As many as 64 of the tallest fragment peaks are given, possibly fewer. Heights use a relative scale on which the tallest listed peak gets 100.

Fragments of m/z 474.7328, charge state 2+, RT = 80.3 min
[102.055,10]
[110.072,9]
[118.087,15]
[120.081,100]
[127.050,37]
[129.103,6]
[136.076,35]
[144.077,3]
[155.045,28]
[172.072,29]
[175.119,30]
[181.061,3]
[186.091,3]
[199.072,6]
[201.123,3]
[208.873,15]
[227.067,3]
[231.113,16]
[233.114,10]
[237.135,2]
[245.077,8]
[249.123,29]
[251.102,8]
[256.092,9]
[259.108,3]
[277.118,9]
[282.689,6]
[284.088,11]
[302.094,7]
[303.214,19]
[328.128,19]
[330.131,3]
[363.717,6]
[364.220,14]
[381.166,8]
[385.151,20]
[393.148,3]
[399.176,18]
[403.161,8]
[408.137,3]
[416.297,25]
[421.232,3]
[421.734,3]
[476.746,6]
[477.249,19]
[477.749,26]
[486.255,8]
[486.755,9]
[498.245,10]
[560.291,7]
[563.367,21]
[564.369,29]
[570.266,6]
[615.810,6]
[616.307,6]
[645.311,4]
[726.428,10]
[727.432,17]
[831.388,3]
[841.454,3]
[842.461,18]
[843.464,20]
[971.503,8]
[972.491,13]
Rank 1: NFHVFADV [0.99]
Formula: C45H61N11O12
Monoisotopic mass: 947.4501 Da
Mass error: +1.0 ppm
Cleavages seen: 5 of 7
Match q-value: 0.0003
Annotated peaks:
110.072	immonium H
118.087	y1
120.081	immonium F
233.114	y2
381.166	b3-18
399.176	b3
498.245	b4
645.311	b5
831.388	b7
Looks chimeric with: GNEFEDYFLKR, 3+, precursor 473.23. Ions: b2 172.072, y1 175.119, y2 303.214, y3 416.297, y4 563.367, y5 726.428, y6 841.454

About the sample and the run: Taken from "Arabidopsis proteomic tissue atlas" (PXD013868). The sample comes from Arabidopsis thaliana. Experimental condition: strain: Columbia-0; genotype: wild type. The digest was prepared with trypsin. Instrument: Q Exactive HF, HCD.